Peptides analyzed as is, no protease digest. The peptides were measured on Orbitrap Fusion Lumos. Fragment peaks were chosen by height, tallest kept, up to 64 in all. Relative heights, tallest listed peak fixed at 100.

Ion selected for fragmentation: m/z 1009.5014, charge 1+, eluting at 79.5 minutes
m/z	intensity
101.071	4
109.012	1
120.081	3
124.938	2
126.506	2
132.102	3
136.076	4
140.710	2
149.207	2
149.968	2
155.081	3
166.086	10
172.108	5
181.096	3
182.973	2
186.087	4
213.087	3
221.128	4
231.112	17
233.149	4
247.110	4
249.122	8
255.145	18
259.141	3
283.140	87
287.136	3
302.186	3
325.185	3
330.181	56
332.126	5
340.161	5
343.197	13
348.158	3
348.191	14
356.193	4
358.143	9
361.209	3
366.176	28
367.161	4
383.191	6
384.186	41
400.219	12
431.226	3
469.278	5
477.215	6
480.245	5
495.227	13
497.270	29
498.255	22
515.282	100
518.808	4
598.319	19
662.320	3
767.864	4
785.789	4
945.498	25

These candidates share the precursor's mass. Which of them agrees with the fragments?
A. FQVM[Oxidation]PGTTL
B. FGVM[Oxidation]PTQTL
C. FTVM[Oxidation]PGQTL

C
A count of matched b and y ions gives 2 for A, 3 for B and 8 for C.

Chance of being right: 99%
Interpreted peaks:
101.071 → imm(Q)
120.081 → imm(F)
132.102 → y1
221.128 → a2
233.149 → y2
249.122 → b2
283.140 → internal PGQ
287.136 → internal GQT
343.197 → y3-H2O
348.158 → internal TVM[Oxidation]
348.191 → b3
361.209 → y3
384.186 → internal PGQT
400.219 → y4-H2O
431.226 → b4-CH4SO
477.215 → b4-H2O
495.227 → b4
497.270 → y5-H2O
498.255 → y5-NH3
515.282 → y5
598.319 → y6-CH4SO
662.320 → y6
945.498 → prec-CH4SO